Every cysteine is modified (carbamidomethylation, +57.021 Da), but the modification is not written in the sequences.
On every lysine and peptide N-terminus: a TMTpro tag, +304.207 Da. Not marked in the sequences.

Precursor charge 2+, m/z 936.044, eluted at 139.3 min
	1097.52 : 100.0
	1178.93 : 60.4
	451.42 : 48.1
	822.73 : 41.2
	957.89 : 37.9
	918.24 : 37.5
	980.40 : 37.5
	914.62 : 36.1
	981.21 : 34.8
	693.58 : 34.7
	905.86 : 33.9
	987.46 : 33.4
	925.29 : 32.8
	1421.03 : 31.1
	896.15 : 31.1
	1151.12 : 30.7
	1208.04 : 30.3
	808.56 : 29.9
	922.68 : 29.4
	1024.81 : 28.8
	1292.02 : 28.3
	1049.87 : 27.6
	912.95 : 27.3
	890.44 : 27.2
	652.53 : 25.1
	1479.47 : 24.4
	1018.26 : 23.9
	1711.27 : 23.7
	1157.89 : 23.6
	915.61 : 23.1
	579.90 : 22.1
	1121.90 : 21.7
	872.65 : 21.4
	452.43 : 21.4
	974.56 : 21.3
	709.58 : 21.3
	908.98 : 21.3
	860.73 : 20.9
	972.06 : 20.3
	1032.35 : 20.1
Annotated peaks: 451.42 (y1 +K), 693.58 (y3 +LE), 808.56 (y4 +D), 1049.87 (y6 +LQ), 709.58 (b3 +FQE), 822.73 (b4 +L), 1178.93 (b7 +LQD), 1421.03 (b9 +LE), 1292.02 (y8 or b8)
Leading candidate: FQELLQDLEK (confidence 99%)
Modifications: only the fixed ones
Molecular formula: C73[13C]14H141N15[15N]4O25
Theoretical neutral mass: 1870.0697 Da
Intensity explained: 26%
Backbone bonds with an ion: 5 of 9
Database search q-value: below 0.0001
Organism: Homo sapiens
Neutral mass: 1870.073 Da
Residues the ladder does not order: F1-E3, L5-Q6, L8-E9

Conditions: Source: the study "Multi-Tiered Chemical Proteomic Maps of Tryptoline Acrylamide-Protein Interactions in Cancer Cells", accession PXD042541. The sample was obtained from Homo sapiens. Conditions of this sample: strain: Ramos; material: cells. The protease used was trypsin. Method used for fragmentation: CID. Expect fragment mass errors of up to 0.5 m/z.